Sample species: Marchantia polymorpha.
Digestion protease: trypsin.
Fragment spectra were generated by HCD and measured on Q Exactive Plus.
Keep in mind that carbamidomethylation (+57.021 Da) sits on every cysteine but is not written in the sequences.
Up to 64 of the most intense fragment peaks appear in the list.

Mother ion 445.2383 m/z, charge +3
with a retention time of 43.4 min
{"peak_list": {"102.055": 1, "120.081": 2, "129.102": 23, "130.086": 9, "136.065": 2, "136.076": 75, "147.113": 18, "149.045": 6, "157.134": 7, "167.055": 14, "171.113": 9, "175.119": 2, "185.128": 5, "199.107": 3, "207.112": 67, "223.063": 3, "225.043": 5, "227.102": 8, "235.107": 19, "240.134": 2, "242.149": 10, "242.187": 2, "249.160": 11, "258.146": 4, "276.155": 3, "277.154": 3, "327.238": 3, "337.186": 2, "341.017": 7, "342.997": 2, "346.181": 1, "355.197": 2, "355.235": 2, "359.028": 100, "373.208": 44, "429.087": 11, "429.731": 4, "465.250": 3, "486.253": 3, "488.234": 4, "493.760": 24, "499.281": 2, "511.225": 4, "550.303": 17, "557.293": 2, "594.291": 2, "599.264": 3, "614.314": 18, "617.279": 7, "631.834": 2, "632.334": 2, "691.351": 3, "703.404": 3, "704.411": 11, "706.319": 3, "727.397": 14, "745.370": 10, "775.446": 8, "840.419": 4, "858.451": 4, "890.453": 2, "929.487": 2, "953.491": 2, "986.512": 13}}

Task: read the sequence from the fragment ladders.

The precursor is at m/z 445.2383, its charge is 3+, and its neutral mass is 1332.693 Da.

The y series is read from the C-terminus and starts from water plus a proton (19.018):
y1 147.113: +128.095 = K
y2 276.155: +129.042 = E
y3 373.208: +97.053 = P
y4 488.234: +115.026 = D
y5 617.279: +129.045 = E
y6 745.370: +128.091 = K
y7 858.451: +113.081 = L/I
y8 929.487: +71.036 = A
y9 986.512: +57.025 = G
From the end of the y ladder to the whole peptide (MH+): 347.19 = a gap (residues unknown)

Reading, N- to C-terminus: <347.19>GALKEDPEK (unresolved stretches are given as masses). Leu and Ile weigh the same, so both are written L.

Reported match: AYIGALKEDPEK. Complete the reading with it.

AYI accounts for the 347.19 gap (calc. 347.185).
Its calculated mass is 1332.693 Da, and the precursor gives 1332.693.

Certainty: high
What each peak is:
136.08,imm Y
207.11,a(2)
373.21,y(3)
493.76,y(9)^2
129.10,y(1)-H2O
235.11,b(2)
147.11,y(1)
550.30,y(10)^2
986.51,y(9)
249.16,internal YI-CO
745.37,y(6)
242.15,internal IGA
130.09,y(1)-NH3
171.11,internal IG
227.10,internal PE
617.28,y(5)
157.13,internal AL-CO
185.13,internal AL
429.73,y(7)^2
258.15,y(2)-H2O
858.45,y(7)
488.23,y(4)
465.25,y(8)^2
199.11,internal PE-CO
486.25,internal LKED
276.16,y(2)
599.26,y(5)-H2O
277.15,internal YI
632.33,y(11)^2 iso1
242.19,internal LK
929.49,y(8)
631.83,y(11)^2
355.20,y(3)-H2O
355.24,internal IGAL
102.06,imm E